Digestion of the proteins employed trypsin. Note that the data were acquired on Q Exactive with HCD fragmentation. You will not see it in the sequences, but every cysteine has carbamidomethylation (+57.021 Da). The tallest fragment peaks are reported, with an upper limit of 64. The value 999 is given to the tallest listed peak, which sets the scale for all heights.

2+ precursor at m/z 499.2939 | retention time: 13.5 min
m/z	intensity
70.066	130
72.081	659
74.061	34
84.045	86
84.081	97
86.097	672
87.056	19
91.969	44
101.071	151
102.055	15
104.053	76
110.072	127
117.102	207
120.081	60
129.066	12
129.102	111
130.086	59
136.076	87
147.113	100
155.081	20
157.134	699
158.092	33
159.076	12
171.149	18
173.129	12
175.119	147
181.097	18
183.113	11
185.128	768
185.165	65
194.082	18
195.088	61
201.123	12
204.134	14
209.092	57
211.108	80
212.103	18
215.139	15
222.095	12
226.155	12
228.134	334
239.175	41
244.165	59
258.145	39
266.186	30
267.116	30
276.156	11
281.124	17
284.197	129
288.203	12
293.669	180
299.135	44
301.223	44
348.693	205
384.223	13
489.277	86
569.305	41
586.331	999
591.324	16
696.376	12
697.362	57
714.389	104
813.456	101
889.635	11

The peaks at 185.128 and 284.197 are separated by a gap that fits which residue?
The interval measures 99.069 and matches valine (V), residue mass 99.068.

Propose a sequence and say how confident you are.
AIVQPGGSIR
Confidence in the match: 0.99

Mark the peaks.
70.066 immonium P
72.081 immonium V
84.045 immonium Q-NH3
86.097 immonium L/I
101.071 immonium Q
155.081 internal-PG
157.134 a2
158.092 y1-NH3
173.129 internal-SI-CO
175.119 y1
183.113 internal-SI-H2O
185.128 b2
201.123 internal-SI
212.103 internal-PGG
228.134 internal-VQ
258.145 internal-GSI
266.186 b3-H2O
284.197 b3
288.203 y2
293.669 y6^2
299.135 internal-PGGS
348.693 y7-H2O^2
489.277 y5
569.305 y6-NH3
586.331 y6
696.376 y7-H2O
697.362 y7-NH3
714.389 y7
813.456 y8

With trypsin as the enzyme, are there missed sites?
The peptide contains none.